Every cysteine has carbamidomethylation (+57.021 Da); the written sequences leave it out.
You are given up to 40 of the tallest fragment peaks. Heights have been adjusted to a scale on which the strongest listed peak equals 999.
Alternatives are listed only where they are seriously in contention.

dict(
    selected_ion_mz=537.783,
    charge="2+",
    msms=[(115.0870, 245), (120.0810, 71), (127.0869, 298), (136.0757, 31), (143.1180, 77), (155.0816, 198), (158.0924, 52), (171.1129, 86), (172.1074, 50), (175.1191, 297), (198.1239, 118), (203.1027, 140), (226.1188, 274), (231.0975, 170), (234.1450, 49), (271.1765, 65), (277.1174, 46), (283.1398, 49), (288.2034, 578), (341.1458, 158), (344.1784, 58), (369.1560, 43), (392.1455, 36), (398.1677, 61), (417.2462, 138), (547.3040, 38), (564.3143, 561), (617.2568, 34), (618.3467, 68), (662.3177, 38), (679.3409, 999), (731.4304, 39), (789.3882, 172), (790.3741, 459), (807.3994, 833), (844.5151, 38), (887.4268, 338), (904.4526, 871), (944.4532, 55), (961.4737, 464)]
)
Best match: LGPQDFELR [near certain, 99%]
Theoretical neutral mass: 1073.5506 Da
Intensity explained: 88%
Backbone bonds with an ion: 8 of 8
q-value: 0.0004
Precursor neutral mass: 1073.551 Da
Interpreted peaks:
Imm-F 120.0810
int(GP-CO) 127.0869
a2 143.1180
int(GP) 155.0816
y1-NH3 158.0924
b2 171.1129
y1 175.1191
int(PQ-CO) 198.1239
int(PQ) 226.1188
y2-NH3 271.1765
int(FE) 277.1174
int(GPQ) 283.1398
y2 288.2034
int(PQD) 341.1458
int(DFE) 392.1455
int(GPQD) 398.1677
y3 417.2462
y4 564.3143
int(PQDFE) 617.2568
y5-NH3 662.3177
y5 679.3409
y6-H2O 789.3882
y6-NH3 790.3741
y6 807.3994
y7-NH3 887.4268
y7 904.4526
y8-NH3 944.4532
y8 961.4737

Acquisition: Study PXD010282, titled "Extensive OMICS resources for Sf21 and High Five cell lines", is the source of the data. The study covers Spodoptera frugiperda and Trichoplusia ni. The digest was prepared with trypsin. The software merged each recognised isotope cluster into one peak at charge 1.